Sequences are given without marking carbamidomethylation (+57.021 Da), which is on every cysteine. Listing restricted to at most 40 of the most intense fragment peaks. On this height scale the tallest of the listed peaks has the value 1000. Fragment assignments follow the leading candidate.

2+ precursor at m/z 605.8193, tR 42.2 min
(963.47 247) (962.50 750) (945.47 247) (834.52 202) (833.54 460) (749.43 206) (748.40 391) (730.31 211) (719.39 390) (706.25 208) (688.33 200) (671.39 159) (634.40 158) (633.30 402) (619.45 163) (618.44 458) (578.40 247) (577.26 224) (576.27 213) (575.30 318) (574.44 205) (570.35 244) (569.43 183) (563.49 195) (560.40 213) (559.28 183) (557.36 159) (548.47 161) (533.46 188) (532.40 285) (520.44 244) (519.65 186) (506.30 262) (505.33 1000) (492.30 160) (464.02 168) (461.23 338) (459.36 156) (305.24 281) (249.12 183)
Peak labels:
- 305.24: y3 +TGK
- 505.33: y5 +SI
- 618.44: y6 +I
- 719.39: y7 +T
- 833.54: y8 +N
- 962.50: y9 +E
- 532.40: y10^2 +T
- 249.12: b2 +FT
- 492.30: b4 +EN
- 706.25: b6 +TI
- 575.30: b5-H2O
- 688.33: b6-H2O
- 506.30: y5 isotope
- 619.45: y6 isotope
- 834.52: y8 isotope
- 963.47: y9 isotope
Candidate peptides:
- FTENTISITGK | 99%
PTMs: none; Molecular formula: C53H87N13O19; Calculated monoisotopic mass: 1209.6241 Da; Mass error: -0.1 ppm; Share of listed intensity explained: 51%; Cleavages seen: 7 of 10; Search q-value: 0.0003; Source protein: CS domain-containing protein (TCDM_00022, V5BCP6); Location: 31-41; Organism: Trypanosoma cruzi; Precursor neutral mass: 1209.624 Da

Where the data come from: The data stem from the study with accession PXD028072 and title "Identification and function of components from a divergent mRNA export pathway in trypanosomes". The biological source of the sample is Trypanosoma cruzi Dm28c. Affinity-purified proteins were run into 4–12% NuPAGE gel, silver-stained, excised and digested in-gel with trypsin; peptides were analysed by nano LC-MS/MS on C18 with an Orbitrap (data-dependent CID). Recorded for this sample: strain: Dm28c; treatment: pull-down bait TcSub2. Digestion enzyme: trypsin. For these measurements the instrument was LTQ Orbitrap XL ETD. Expect fragment mass errors of up to 0.5 m/z.